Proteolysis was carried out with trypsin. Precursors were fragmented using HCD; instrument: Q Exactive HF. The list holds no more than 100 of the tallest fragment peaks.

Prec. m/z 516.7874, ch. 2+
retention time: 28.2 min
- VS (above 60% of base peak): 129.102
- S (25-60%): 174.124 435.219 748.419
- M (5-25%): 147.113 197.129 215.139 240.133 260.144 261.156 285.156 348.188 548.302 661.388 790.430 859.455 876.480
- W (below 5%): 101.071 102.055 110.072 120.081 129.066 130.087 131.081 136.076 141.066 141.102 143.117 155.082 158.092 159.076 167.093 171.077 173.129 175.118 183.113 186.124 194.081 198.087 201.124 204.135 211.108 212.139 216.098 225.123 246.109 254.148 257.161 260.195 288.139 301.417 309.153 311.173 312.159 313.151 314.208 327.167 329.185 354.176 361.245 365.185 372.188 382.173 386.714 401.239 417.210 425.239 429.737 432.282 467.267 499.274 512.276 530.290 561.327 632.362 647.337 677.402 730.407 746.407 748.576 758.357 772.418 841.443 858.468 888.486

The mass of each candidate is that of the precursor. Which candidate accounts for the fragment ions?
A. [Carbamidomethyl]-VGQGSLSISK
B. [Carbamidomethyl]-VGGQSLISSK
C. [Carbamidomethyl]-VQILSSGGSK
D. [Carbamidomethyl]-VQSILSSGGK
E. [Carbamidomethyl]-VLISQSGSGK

Best fit: D
The matched b and y ions number 2 for A, 2 for B, 6 for C, 12 for D and 5 for E.

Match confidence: strong, 90%
Matched peaks: [(147.113, "y1 +K"), (204.135, "y2 +G"), (261.156, "y3 +G"), (348.188, "y4 +S"), (435.219, "y5 +S"), (548.302, "y6 +L"), (661.388, "y7 +I"), (748.419, "y8 +S"), (876.480, "y9 +Q"), (285.156, "b2 +[Carbamidomethyl]-VQ"), (372.188, "b3 +S"), (772.418, "b7"), (130.087, "y1-17"), (186.124, "y2-18"), (417.210, "y5-18"), (530.290, "y6-18"), (730.407, "y8-18"), (858.468, "y9-18"), (859.455, "y9-17"), (429.737, "y9-18(2+)"), (354.176, "b3-18"), (129.102, "a1"), (257.161, "a2"), (173.129, "internal SI-28"), (183.113, "internal SI-18"), (198.087, "internal QS-18"), (201.124, "internal SI"), (216.098, "internal QS"), (311.173, "internal QSI-18"), (314.208, "internal SIL"), (329.185, "internal QSI"), (401.239, "internal SILS"), (101.071, "immonium Q")]